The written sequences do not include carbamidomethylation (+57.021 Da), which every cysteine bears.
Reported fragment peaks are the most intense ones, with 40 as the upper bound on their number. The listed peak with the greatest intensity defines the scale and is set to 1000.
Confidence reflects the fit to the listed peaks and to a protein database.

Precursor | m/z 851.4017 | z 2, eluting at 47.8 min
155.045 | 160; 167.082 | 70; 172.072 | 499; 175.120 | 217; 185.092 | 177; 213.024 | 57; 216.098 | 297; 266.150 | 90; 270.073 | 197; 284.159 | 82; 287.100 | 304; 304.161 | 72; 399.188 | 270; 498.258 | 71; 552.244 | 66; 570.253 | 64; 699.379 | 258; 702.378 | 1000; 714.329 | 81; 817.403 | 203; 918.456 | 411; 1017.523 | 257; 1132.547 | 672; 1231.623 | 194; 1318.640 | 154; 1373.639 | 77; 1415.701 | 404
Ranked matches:
1. NGDPSVDVTDPTSIER 99%
Modified residues: none
Elemental formula: C69H112N20O30
Mass error: +2.1 ppm
Bonds covered: 11 of 15
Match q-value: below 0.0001
Order not fixed by the main ion series: N1-G2, P11-I14
Ions assigned: {"155.045": "b2-17", "167.082": "internal PS-18", "172.072": "b2", "175.120": "y1", "185.092": "internal PS", "266.150": "internal PSV-18", "270.073": "b3-17", "284.159": "internal PSV", "287.100": "b3", "304.161": "y2", "399.188": "internal DPSV", "498.258": "internal PSVDV", "552.244": "b6-18", "570.253": "b6", "702.378": "y6", "817.403": "y7", "918.456": "y8", "1017.523": "y9", "1132.547": "y10", "1231.623": "y11", "1318.640": "y12", "1415.701": "y13"}

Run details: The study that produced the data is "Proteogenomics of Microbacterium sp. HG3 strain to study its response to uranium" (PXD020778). Derived from Microbacterium sp. Sample details: strain: HG3. The proteins were cleaved with trypsin. Acquired on Q Exactive HF.